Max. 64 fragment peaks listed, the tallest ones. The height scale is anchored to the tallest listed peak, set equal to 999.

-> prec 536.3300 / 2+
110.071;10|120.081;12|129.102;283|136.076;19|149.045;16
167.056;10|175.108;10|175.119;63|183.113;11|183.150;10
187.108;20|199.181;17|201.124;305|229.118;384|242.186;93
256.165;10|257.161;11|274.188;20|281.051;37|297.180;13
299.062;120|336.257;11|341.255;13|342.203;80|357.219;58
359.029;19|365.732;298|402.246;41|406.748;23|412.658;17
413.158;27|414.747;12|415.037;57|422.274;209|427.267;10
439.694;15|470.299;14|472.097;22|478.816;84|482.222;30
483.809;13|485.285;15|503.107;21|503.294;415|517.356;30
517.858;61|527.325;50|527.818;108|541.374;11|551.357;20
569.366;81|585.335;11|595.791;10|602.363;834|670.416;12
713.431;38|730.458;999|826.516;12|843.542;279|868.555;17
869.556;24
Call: DLIKVTQVR
How sure: near certain
Calculated monoisotopic mass: 1070.6448 Da
Precursor error: +0.6 ppm
Matched intensity: 82%
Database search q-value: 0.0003
Source protein: Protein THEMIS2 (THEMIS2, Q5TEJ8)
Position in protein: 48-56
Ions assigned: y_1 175.119, y_2 274.188, y_3 402.246, y_4 503.294, y_5 602.363, y_6 730.458, y_6²⁺ 365.732, y_7 843.542, y_7²⁺ 422.274, y_8²⁺ 478.816, b_2 229.118, b_3 342.203, b_4 470.299, b_5 569.366, b_6 670.416, y_2-NH3 257.161, y_4-H2O 485.285, y_5-NH3 585.335, y_6-NH3 713.431, y_6-NH3²⁺ 357.219, y_7-NH3 826.516, b_5-H2O 551.357, a_2 201.124, a_5 541.374, p-H2O²⁺ 527.325, p-NH3²⁺ 527.818, int IK 242.186, int IKV 341.255

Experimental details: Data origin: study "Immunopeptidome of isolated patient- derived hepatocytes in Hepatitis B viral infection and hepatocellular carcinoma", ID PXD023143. This sample is of Homo sapiens origin. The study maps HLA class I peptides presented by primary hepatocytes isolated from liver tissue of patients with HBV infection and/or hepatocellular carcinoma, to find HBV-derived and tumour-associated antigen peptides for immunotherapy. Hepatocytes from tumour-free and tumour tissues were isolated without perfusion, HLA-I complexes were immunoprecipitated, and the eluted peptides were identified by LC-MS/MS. Sample conditions: extract: HLA-I bound peptides (immunoprecipitation). The analysis was done without digesting the sample with a protease. Peptides were fragmented with HCD and the spectra were recorded on Orbitrap Fusion Lumos.